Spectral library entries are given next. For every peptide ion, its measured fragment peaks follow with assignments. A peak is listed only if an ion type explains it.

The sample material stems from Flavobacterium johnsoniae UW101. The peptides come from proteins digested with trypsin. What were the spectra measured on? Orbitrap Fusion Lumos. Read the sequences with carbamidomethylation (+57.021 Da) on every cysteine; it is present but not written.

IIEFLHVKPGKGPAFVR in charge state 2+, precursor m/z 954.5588
175.118 <12> (y1),
199.179 <19> (a2),
209.138 <13> (internal HV-CO),
223.154 <3> (internal LH-CO),
227.174 <23> (b2),
237.133 <18> (internal HV),
243.132 <6> (internal IE),
251.148 <5> (internal LH),
283.176 <4> (internal KPG),
350.216 <4> (internal LHV),
356.216 <30> (b3),
365.227 <6> (internal HVK),
390.200 <13> (internal IEF),
398.216 <8> (internal FLH),
403.244 <4> (y3-H2O),
475.290 <6> (a4),
503.283 <17> (b4),
527.258 <5> (internal EFLH),
616.366 <4> (b5),
646.362 <10> (y6),
646.879 <5> (y12^2+),
647.375 <5> (y12^2+ isotope),
725.429 <11> (a6),
753.423 <20> (b6),
776.953 <3> (y14^2+),
831.477 <5> (y8),
852.494 <5> (b7),
853.495 <5> (b7 isotope),
911.504 <9> (y9-NH3),
928.530 <100> (y9),
1039.603 <9> (y10-NH3),
1056.624 <63> (y10),
1138.671 <5> (y11-NH3),
1155.691 <43> (y11),
1292.750 <35> (y12),
1405.827 <6> (y13)
Assignment confidence: secure

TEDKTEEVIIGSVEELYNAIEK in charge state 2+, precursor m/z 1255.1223
203.101 <19> (a2),
231.096 <45> (b2),
244.128 <74> (internal DK),
258.143 <43> (y2-H2O),
259.091 <22> (internal EE),
276.154 <36> (y2),
278.112 <23> (internal YN),
346.122 <40> (b3),
349.149 <30> (internal YNA),
358.160 <32> (internal EEV),
360.138 <33> (internal TEE),
372.174 <22> (internal EEL),
373.171 <18> (internal EDK),
389.238 <31> (y3),
391.197 <19> (internal LYN),
456.209 <17> (b4-H2O),
459.206 <28> (internal TEEV),
460.274 <46> (y4),
462.232 <22> (internal LYNA),
474.216 <35> (b4),
557.249 <22> (b5-H2O),
574.316 <42> (y5),
575.264 <64> (b5),
704.304 <35> (b6),
737.379 <59> (y6),
815.331 <30> (b7-H2O),
833.348 <74> (b7),
850.465 <31> (y7),
914.407 <29> (b8-H2O),
932.415 <67> (b8),
979.503 <31> (y8),
1027.484 <19> (b9-H2O),
1045.499 <63> (b9),
1090.543 <17> (y9-H2O),
1108.541 <27> (y9),
1294.649 <20> (y11),
1295.645 <20> (y11 isotope),
1351.665 <100> (y12),
1464.747 <72> (y13),
1577.831 <42> (y14),
1578.837 <46> (y14 isotope)
Assignment confidence: secure

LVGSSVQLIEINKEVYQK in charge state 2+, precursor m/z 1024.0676
185.164 <100> (a2),
213.159 <61> (b2),
228.133 <25> (internal VQ),
242.149 <21> (internal QL),
243.133 <17> (internal IE),
243.145 <21> (internal NK),
257.160 <26> (y2-H2O),
258.144 <57> (y2-NH3),
270.180 <27> (b3),
275.170 <26> (y2),
292.128 <26> (internal YQ),
315.165 <24> (internal SVQ),
331.160 <26> (internal VGSS),
339.202 <24> (b4-H2O),
341.217 <17> (internal VQL),
356.217 <18> (internal LIE),
357.212 <25> (b4),
426.233 <40> (b5-H2O),
428.248 <19> (internal SVQL),
438.233 <68> (y3),
444.244 <20> (b5),
471.254 <20> (internal NKEV),
485.271 <22> (internal EINK),
525.302 <18> (b6-H2O),
537.301 <49> (y4),
666.343 <38> (y5),
671.369 <27> (b7),
784.453 <20> (b8),
794.436 <38> (y6),
908.479 <62> (y7),
1021.562 <53> (y8),
1133.586 <21> (y9-NH3),
1150.602 <98> (y9),
1263.685 <81> (y10),
1376.770 <56> (y11),
1487.804 <40> (y12-NH3),
1504.826 <30> (y12),
1505.831 <33> (y12 isotope)
Assignment confidence: secure

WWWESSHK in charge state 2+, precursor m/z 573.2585
110.071 <16> (Imm-H),
129.101 <8> (y1-H2O),
130.085 <4> (y1-NH3),
147.112 <8> (y1),
159.091 <75> (Imm-W),
225.097 <7> (internal SH),
266.160 <13> (y2-H2O),
284.171 <24> (y2),
312.129 <5> (internal SSH),
316.127 <3> (internal WE),
345.170 <35> (a2),
353.192 <4> (y3-H2O),
371.202 <11> (y3),
373.164 <15> (b2),
440.223 <5> (y4-H2O),
441.171 <5> (internal ESSH),
458.234 <28> (y4),
564.747 <3> (parent-NH3^2+),
569.265 <11> (y5-H2O),
587.276 <27> (y5),
755.343 <12> (y6-H2O),
773.354 <100> (y6),
941.421 <4> (y7-H2O),
959.431 <31> (y7)
Assignment confidence: secure

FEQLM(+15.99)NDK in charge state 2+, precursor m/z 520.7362
101.070 <12> (Imm-Q),
102.054 <6> (Imm-E),
120.080 <100> (Imm-F),
129.101 <39> (y1-H2O),
130.085 <11> (y1-NH3),
147.112 <18> (y1),
249.122 <77> (a2),
262.138 <6> (y2),
277.117 <26> (b2),
359.154 <6> (y3-NH3),
373.677 <10> (y6-H2O^2+),
376.181 <19> (y3),
405.175 <8> (b3),
459.218 <13> (y4-CH4SO),
523.215 <29> (y4),
572.301 <14> (y5-CH4SO),
636.299 <27> (y5),
700.358 <17> (y6-CH4SO),
746.345 <8> (y6-H2O),
747.332 <24> (y6-NH3),
764.356 <22> (y6),
829.402 <13> (y7-CH4SO),
893.397 <12> (y7)
Assignment confidence: secure